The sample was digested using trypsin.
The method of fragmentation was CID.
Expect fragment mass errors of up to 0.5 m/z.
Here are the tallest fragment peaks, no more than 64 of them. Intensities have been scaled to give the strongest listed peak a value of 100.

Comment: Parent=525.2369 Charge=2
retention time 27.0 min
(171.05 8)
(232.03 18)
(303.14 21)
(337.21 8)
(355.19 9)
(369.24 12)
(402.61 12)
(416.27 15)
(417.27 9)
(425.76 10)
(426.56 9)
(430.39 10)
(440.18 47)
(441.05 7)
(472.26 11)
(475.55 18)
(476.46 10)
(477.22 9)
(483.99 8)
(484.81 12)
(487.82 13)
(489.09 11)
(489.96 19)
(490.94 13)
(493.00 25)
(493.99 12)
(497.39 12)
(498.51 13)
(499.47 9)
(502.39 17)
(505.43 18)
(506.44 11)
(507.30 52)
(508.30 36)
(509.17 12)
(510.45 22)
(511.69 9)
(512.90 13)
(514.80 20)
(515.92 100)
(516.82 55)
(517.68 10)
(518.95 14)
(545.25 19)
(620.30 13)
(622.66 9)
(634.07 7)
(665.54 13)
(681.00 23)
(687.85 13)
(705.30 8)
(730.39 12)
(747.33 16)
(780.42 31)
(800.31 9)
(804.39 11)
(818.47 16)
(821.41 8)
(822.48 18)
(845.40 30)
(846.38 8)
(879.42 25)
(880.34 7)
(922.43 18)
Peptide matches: {"GM(ox)DGQELAGR": "confident"}
Monoisotopic mass: 1048.4608 Da
Precursor mass error: -1.4 ppm
Intensity explained: 26%
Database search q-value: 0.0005
Neutral mass: 1048.459 Da
Stretches of unproven order: G1-M2, G9-R10
Ion assignments:
| m/z | ion |
|---|---|
| 232.03 | y2 |
| 303.14 | y3 |
| 416.27 | y4 |
| 545.25 | y5 |
| 337.21 | y6++ |
| 730.39 | y7 |
| 845.40 | y8 |
| 634.07 | b6 |
| 747.33 | b7 |
| 818.47 | b8 |
| 800.31 | b8-H2O |
| 515.92 | prec-H2O++ |
| 846.38 | y8 isotope |